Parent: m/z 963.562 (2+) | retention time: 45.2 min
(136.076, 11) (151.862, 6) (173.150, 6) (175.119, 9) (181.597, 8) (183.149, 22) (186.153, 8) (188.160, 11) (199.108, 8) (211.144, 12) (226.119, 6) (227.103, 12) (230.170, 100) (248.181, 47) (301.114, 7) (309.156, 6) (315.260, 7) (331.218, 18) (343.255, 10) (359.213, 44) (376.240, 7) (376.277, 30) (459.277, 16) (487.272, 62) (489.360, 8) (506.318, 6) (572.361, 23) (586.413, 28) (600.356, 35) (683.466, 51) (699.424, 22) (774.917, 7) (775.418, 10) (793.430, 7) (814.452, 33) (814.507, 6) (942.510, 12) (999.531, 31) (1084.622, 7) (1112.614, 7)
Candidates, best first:
  [+229.1629]-EQLVDQGIMPPLK[+229.1629] (prob. 0.99)
PTMs: a TMT 6/10/11-plex tag on the N-terminus and a TMT 6/10/11-plex tag on K13
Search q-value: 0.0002
Protein: Myocardin related transcription factor B (Mrtfb, A0A8I6GJE3)
Residues: 98-110
Organism: Rattus norvegicus
Measured neutral mass: 1925.109 Da
Residues the ladder does not order: none
Annotation: 183.149 [int. PL-CO], 211.144 [int. PL], 230.170 [intact tag], 301.114 [int. DQG], 331.218 [a1], 359.213 [b1], 376.277 [y1], 459.277 [a2], 487.272 [b2], 489.360 [y2], 572.361 [a3], 586.413 [y3], 600.356 [b3], 683.466 [y4], 699.424 [b4], 814.452 [b5], 814.507 [y5], 942.510 [b6], 999.531 [b7], 1084.622 [a8], 1112.614 [b8]

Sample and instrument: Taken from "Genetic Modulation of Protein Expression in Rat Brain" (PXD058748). Taxonomy: Rattus norvegicus. Sample conditions: material: whole brain. Proteins were digested with trypsin. Measured on Orbitrap Fusion (HCD).